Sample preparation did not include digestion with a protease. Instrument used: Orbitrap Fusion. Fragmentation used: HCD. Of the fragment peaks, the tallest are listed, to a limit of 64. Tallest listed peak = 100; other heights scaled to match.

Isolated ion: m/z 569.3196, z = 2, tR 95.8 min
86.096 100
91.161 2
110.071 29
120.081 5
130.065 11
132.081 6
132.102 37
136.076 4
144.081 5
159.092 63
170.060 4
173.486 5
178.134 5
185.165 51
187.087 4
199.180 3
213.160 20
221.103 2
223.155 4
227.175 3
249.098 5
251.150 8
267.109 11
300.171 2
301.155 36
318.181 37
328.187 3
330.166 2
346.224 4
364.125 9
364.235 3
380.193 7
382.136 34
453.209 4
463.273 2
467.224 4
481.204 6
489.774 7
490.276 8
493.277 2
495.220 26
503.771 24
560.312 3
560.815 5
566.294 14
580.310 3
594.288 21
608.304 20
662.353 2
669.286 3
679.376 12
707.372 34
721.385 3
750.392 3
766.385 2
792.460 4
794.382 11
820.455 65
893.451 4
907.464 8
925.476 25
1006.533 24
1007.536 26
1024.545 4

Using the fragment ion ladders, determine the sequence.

The precursor m/z of 569.3196 at charge 2+ translates to a neutral mass of 1136.625 Da.

y ions read from the C-terminal end; the starting point is water plus a proton (19.018):
y1 132.102: +113.084 = L/I
y2 318.181: +186.079 = W
y? 925.476: +607.295 = an open gap
y? 1024.545: +99.069 = V
End of the y ladder to MH+: 113.09 = L/I

b ladder, read from the N-terminal end, beginning with a proton (1.007):
b2 213.160: +212.153 = a gap consistent with L/I + V
b3 328.187: +115.027 = D
b5 594.288: +266.101 = a gap consistent with E + H
b6 707.372: +113.084 = L/I
b7 820.455: +113.083 = L/I
b8 1006.533: +186.078 = W
Remainder from the last b ion to MH+ minus water: 113.09 = L/I

From these steps alone: LVD<266.101>LLWL. L stands for leucine or isoleucine, which have the same mass.

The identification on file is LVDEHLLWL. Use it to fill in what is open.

266.101: EH, 266.102 by calculation
Whole peptide: calculated 1136.623 Da, measured 1136.625.

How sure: 99%
Fragment assignments:
  86.096 imm. L/I
  820.455 b7
  159.092 imm. W
  185.165 a2
  132.102 y1
  318.181 y2
  707.372 b6
  382.136 internal DEH
  110.071 imm. H
  1007.536 b8 iso1
  495.220 internal DEHL
  925.476 y7
  1006.533 b8
  503.771 b8(2+)
  594.288 b5
  213.160 b2
  566.294 a5
  679.376 a6
  267.109 internal EH
  364.125 internal DEH-H2O
  251.150 internal HL
  907.464 y7-H2O
  380.193 internal EHL
  481.204 internal VDEH
  249.098 internal EH-H2O
  792.460 a7
  223.155 internal HL-CO
  1024.545 y8
  227.175 internal LL
  560.312 parent-H2O(2+)
  199.180 internal LL-CO
  328.187 b3
  364.235 internal HLL
  300.171 y2-H2O
  493.277 internal EHLL